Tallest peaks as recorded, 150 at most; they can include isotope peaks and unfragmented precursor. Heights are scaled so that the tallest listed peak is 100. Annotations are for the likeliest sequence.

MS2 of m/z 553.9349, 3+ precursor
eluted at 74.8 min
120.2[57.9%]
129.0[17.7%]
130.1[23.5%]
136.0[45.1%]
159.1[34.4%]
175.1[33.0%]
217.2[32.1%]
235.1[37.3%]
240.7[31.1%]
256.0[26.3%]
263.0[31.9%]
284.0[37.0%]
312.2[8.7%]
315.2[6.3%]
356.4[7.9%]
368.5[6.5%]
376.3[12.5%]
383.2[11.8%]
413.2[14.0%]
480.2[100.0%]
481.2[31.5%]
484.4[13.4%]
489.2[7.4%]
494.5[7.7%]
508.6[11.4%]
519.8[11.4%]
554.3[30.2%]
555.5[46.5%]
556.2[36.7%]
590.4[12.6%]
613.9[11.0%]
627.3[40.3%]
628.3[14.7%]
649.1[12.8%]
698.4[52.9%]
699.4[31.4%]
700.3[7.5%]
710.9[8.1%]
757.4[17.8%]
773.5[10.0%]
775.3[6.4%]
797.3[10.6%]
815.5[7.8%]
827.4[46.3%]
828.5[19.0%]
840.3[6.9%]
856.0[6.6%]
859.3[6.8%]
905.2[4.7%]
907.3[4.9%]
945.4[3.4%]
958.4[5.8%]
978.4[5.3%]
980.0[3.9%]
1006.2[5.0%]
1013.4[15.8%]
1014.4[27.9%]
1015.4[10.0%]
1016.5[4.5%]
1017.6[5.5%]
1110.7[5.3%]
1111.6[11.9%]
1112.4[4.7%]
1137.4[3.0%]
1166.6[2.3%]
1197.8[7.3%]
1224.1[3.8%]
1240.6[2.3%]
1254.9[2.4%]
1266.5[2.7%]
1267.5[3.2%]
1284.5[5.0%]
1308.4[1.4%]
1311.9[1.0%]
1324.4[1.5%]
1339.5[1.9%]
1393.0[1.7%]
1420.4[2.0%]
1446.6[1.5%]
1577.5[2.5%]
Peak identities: 175.1 is y1+; 312.2 is y2+; 383.2 is y3+; 480.2 is y4+; 240.7 is y4++; 627.3 is y5+; 698.4 is y6+; 827.4 is y7+; 1013.4 is y8+; 1284.5 is y11+; 263.0 is b2+; 376.3 is b3+; 590.4 is y10-H2O++; 1266.5 is y11-H2O+; 235.1 is a2+; 120.2 is immonium F; 159.1 is immonium W; 481.2 is y4+ iso1; 628.3 is y5+ iso1; 828.5 is y7+ iso1
Top hit: FDLSSPWEAFPAHR [99%]
Precursor error: -0.8 ppm
Bonds covered: 10 of 13
Measured neutral mass: 1658.783 Da
Order not shown by the fragments: F1-D2, S4-P6

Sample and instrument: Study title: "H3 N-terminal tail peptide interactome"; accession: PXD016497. Taxonomy: Xenopus laevis. The study asks why the histone variant H3.3, and in particular its serine 31, is required for Xenopus gastrulation. Biotinylated H3.3 N-terminal tail peptides (wild type, S31A, phospho-mimic S31D) were used as baits in pull-downs from interphase or mitotic Xenopus egg extracts to identify proteins attracted or repelled by the S31 change. The sample: material: egg extract; extract: biotinylated H3.3 N-terminal tail peptide pull-down, streptavidin beads. Digest: trypsin. Instrument: Orbitrap Fusion; fragmentation: HCD. Fragments were measured at unit resolution, so match them within 0.5 m/z.